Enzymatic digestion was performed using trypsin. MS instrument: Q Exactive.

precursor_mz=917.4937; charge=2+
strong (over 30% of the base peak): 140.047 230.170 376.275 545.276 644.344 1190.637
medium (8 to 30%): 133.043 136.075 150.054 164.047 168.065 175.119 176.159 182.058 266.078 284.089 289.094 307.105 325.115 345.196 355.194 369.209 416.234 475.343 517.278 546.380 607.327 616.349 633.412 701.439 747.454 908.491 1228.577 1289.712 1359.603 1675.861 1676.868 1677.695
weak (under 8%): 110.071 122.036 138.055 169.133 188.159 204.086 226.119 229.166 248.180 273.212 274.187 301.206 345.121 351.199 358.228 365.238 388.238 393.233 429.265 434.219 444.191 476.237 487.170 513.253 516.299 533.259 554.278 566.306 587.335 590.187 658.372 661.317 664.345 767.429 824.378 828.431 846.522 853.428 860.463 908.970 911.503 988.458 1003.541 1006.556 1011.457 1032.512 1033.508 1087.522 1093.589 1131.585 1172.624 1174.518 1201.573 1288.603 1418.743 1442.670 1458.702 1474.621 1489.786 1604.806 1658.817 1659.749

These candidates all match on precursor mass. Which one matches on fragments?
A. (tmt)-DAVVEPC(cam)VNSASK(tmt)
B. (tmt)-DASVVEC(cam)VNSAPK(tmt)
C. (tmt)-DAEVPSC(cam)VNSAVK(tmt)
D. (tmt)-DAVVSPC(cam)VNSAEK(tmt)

The answer is C. b and y ions matched in the spectrum: 6 for A, 6 for B, 22 for C and 6 for D.

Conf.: 99%
Peak annotations: {"y1": 376.28, "y2": 475.34, "y3": 546.38, "y4": 633.41, "y5": 747.45, "y6": 846.52, "y7": 1006.56, "y8": 1093.59, "y9": 1190.64, "y10": 1289.71, "y11": 1418.74, "y12": 1489.79, "b1": 345.20, "b2": 416.23, "b3": 545.28, "b4": 644.34, "b6": 828.43, "b7": 988.46, "b8": 1087.52, "b9": 1201.57, "b10": 1288.60, "b12": 1458.70, "y9-H2O": 1172.62, "a2": 388.24, "a3": 517.28, "a4": 616.35, "p-H2O^2": 908.49, "p-NH3^2": 908.97, "PSC(cam) internal": 345.12, "VPSC(cam) internal": 444.19, "C(cam) immonium": 133.04, "intact tag": 230.17}